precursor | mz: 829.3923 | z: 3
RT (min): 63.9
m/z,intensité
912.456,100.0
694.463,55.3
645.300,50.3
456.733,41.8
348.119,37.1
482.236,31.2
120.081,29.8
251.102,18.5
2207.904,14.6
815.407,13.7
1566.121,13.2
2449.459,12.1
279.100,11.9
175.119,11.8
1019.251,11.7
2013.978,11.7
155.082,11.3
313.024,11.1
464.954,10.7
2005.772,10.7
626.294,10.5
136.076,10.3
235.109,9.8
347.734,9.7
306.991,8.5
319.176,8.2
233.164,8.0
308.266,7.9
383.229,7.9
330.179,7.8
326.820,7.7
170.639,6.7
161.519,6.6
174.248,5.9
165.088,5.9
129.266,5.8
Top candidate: DYSLFLVDTEDFQPGLYYSGR picked at isotope +1, 90%
Modifications: none
Chemical formula: C115H161N25O37
Protein: Alsin (ALS2, Q96Q42)
Residues: 620-640
Taxon: Homo sapiens
Order not fixed by the main ion series: D1-Y2, S3-Q13, G15-L16, S19-G20
Labelled peaks:
  175.119 y(1)+
  319.176 y(3)+
  482.236 y(4)+
  645.300 y(5)+
  815.407 y(7)+
  912.456 y(8)+
  456.733 y(8)++
  279.100 b(2)+
  348.119 b(3)-H2O+
  251.102 a(2)+
  155.082 PG internal
  120.081 Imm-F
  136.076 Imm-Y

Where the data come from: Sample source (organism): Homo sapiens. The enzyme used for digestion was trypsin. The fragments were produced by HCD.